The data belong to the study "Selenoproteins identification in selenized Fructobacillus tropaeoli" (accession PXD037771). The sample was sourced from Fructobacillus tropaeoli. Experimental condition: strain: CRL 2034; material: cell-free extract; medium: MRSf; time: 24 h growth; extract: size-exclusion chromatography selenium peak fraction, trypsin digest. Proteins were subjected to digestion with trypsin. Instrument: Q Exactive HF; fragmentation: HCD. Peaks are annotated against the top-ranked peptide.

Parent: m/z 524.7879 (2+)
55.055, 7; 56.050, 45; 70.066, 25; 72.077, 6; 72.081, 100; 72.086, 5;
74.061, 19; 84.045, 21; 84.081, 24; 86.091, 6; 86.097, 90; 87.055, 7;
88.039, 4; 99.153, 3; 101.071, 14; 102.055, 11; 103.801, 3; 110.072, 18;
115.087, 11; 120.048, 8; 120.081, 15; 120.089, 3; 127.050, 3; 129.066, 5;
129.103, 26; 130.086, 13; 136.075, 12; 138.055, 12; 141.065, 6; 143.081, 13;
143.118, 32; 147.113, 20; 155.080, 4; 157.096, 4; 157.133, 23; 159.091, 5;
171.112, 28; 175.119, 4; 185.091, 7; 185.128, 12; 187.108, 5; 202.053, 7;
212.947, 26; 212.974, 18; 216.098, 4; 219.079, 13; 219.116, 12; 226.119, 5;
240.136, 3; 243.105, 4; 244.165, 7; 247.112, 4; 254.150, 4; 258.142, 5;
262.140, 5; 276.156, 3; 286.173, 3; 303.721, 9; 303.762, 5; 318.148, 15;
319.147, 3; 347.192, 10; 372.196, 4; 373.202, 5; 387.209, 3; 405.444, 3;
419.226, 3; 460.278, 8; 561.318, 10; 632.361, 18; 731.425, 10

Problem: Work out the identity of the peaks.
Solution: 147.11 -> y1; 276.16 -> y2; 347.19 -> y3; 460.28 -> y4; 561.32 -> y5; 632.36 -> y6; 731.43 -> y7; 171.11 -> b2; 318.15 -> b3; 129.10 -> y1-H2O; 130.09 -> y1-NH3; 258.14 -> y2-H2O; 254.15 -> b3-CH4SO; 143.12 -> a2; 286.17 -> internal ATL; 72.08 -> Imm-V; 74.06 -> Imm-T; 84.05 -> Imm-E-H2O; 84.08 -> Imm-K-NH3; 86.10 -> Imm-L/I; 102.06 -> Imm-E

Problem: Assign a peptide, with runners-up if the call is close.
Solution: VAM(ox)VATLAEK
Certainty: firm

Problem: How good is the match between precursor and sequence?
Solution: m/z (calc) = 524.7890; error = -2.1 ppm.

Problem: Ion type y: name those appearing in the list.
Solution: y1, y2, y3, y4, y5, y6 and y7.